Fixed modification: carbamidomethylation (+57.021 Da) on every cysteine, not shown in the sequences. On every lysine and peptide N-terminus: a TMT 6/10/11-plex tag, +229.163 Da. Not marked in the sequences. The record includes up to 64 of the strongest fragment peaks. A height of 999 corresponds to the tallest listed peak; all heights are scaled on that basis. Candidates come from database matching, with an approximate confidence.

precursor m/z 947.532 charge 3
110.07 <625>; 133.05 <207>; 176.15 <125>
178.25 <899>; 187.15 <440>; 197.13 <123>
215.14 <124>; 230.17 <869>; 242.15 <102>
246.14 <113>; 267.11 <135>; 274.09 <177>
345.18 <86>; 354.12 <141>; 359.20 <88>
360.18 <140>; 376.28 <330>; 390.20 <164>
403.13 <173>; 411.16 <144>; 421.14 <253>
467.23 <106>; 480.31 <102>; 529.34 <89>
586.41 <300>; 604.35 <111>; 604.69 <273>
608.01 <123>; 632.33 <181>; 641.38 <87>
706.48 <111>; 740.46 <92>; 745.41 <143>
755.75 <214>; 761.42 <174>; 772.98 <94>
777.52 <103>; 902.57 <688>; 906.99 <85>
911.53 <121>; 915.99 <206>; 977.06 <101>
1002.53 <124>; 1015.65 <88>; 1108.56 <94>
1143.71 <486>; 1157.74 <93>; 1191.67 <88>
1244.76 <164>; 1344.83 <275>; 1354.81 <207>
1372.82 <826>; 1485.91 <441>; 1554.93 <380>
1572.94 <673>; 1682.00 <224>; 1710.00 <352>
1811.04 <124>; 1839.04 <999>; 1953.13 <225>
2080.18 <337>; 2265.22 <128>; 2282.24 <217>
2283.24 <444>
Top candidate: KLSDLQTQLSHEIQSDVLTIN (very strong, 99%)
PTMs: only the fixed ones
Bond coverage: 12 of 20
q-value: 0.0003
Source protein: DNA-directed RNA polymerase II subunit RPB3 (POLR2C, P19387)
Location: 255-275
Stretches of unproven order: K1-D4, I13-Q14, S15-D16, V17-T19, I20-N21
Fragment matches:
mz,ion
1839.04,b12
230.17,tag ion
1372.82,b8
902.57,b4
1572.94,b10
110.07,imm H
1143.71,b6
2283.24,b16 13C
1485.91,b9
187.15,LT-CO internal
1554.93,b10-H2O
1710.00,b11
2080.18,b14
1344.83,a8
1682.00,a11
2282.24,b16
1354.81,b8-H2O
1244.76,b7
267.11,HE internal
2265.22,b16-NH3
1811.04,a12
215.14,LT internal
197.13,LT-H2O internal
246.14,y2
467.23,LSHE internal
242.15,LQ internal
1015.65,b5

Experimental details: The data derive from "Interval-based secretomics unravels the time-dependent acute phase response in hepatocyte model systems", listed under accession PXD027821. The sample was taken from Homo sapiens. Sample conditions: material: secretome (cell culture supernatant). For digestion, trypsin was used. Instrument | Q Exactive.